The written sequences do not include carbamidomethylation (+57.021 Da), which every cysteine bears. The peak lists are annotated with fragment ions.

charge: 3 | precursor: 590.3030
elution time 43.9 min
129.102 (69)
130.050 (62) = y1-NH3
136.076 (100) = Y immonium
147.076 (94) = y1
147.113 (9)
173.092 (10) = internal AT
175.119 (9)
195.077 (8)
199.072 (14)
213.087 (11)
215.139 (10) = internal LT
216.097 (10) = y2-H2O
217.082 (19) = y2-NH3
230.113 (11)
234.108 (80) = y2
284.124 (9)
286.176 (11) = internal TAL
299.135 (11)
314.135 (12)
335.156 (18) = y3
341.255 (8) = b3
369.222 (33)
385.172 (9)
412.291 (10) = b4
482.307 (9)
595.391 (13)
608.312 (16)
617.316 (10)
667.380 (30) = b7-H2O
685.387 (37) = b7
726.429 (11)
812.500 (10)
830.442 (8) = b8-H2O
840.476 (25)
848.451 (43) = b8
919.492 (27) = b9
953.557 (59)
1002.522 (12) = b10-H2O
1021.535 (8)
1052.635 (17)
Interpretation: KVLADGTYATETALTSQ (near certain)
Modifications: none
Mass error: -1.1 ppm
Intensity explained: 61%
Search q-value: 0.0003
Protein match: Coatomer subunit beta (SMACR_07343, A0A8S8ZH61)
Protein positions: 519-535
Organism: Sordaria macrospora
Measured neutral mass: 1767.887 Da
Peptide ends: one end was not made by the enzyme

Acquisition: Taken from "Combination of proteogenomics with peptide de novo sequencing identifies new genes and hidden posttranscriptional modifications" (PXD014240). The sample was prepared from Sordaria macrospora. The proteins underwent trypsin digestion.